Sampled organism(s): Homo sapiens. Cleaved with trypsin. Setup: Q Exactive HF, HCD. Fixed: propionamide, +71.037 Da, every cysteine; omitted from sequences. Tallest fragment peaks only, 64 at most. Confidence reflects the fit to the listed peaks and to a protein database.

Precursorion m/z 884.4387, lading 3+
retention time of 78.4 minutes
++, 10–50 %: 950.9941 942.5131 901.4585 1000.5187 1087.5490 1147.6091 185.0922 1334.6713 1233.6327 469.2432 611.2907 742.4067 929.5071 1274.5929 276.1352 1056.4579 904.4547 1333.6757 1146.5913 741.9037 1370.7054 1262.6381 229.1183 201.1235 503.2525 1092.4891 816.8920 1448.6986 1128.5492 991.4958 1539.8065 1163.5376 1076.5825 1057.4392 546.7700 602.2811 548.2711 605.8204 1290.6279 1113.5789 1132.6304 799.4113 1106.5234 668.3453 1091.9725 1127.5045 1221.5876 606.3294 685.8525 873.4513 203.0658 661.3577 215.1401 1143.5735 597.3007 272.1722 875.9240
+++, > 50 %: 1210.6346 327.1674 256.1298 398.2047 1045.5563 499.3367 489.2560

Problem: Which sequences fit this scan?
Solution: SDFQCVVGFGGIHSTPSTVLSDQAK
Probability: 0.99

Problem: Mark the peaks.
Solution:
y2-NH3: 201.12
b2: 203.07
y5: 548.27
y6: 661.36
y13^2: 685.85
y7-H2O: 742.41
y16^2: 799.41
y18^2: 901.46
y19^2: 950.99
y20^2: 1000.52
y10: 1045.56
y21^2: 1087.55
y11: 1146.59
y12: 1233.63
y13: 1370.71

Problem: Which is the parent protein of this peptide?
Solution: Kelch-like protein 22 (KLHL22, Q53GT1), residues 295 to 319.

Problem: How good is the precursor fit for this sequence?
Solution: The m/z calculates to 884.4305, so the error is +9.3 ppm.

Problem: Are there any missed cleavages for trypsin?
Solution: None were missed.